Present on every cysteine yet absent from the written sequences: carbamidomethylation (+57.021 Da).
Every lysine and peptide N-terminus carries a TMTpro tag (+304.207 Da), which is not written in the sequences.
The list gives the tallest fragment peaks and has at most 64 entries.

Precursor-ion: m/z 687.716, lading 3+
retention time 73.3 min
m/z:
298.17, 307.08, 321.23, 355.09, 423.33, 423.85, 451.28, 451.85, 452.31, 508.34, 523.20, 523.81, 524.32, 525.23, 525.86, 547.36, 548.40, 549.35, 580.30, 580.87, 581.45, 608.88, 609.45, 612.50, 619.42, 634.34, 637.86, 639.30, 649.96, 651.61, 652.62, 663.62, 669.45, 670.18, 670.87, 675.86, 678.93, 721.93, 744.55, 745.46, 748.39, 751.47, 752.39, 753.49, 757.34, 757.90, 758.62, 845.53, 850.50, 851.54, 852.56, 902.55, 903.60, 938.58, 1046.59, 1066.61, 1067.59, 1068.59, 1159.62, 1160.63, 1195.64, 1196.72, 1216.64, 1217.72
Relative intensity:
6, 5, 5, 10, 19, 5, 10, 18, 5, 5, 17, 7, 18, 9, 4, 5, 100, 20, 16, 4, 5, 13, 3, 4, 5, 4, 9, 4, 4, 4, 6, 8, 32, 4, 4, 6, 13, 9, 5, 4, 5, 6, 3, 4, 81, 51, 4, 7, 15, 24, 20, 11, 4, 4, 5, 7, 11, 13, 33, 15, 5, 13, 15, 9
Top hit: AEEPSDLIGPEAPK
Match probability: 99%
Chemical formula: C79[13C]14H151N17[15N]4O30
Intensity explained: 51%
Observed mass: 2060.126 Da
Order not fixed by the main ion series: A1-E3, P4-L7, P10-E11
Marked peaks:
451.28: y1
548.40: y2
619.42: y3
845.53: y5
423.33: y5^2
902.55: y6
451.85: y6^2
508.34: y7^2
634.34: b3
1046.59: b7
523.81: b7^2
1159.62: b8
580.30: b8^2
1216.64: b9
608.88: b9^2
721.93: b11^2
757.34: b12^2
549.35: y2 M+1
903.60: y6 M+1
1160.63: b8 M+1
1217.72: b9 M+1

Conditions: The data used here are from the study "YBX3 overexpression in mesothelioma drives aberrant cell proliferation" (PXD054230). The sample is from Homo sapiens. Digestion: trypsin. Fragment spectra were generated by CID and measured on Orbitrap Fusion Lumos. Expect fragment mass errors of up to 0.5 m/z.